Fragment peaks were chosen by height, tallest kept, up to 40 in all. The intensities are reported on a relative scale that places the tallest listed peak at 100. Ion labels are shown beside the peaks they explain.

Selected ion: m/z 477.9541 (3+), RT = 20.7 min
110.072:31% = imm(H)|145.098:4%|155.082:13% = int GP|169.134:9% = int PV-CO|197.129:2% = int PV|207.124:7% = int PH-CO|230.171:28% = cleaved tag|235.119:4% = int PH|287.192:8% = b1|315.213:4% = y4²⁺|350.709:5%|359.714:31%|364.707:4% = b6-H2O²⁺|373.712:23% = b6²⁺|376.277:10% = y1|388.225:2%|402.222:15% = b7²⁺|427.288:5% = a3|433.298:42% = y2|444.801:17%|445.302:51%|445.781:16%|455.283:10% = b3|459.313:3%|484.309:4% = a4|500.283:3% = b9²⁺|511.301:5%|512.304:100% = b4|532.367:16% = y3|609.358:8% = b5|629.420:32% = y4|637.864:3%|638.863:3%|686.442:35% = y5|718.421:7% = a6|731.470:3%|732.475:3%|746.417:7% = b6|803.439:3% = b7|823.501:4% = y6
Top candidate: (+229.16)-GPAGPHGPVGK(+229.16)
Confidence in the match: 99%
Molecular formula: C59[13C]8H108N16[15N]2O16
Theoretical neutral mass: 1430.8400 Da
Mass error: +0.3 ppm
Backbone bonds with an ion: 9 of 10
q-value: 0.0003
Protein: Collagen type I alpha 2 (COL1A2, G9M6I6)
Residues: 1042-1052
Neutral mass: 1430.840 Da
Residues the ladder does not order: P2-A3

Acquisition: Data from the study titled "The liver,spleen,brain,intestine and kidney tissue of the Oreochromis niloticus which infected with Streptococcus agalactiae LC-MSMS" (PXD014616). Sampled organism(s): Oreochromis niloticus niloticus. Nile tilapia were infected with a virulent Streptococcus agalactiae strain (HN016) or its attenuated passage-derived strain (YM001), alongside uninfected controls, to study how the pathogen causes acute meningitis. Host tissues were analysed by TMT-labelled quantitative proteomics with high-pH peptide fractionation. The sample: fraction: 5. The proteins had been digested by trypsin. Fragment spectra were generated by HCD and measured on Q Exactive.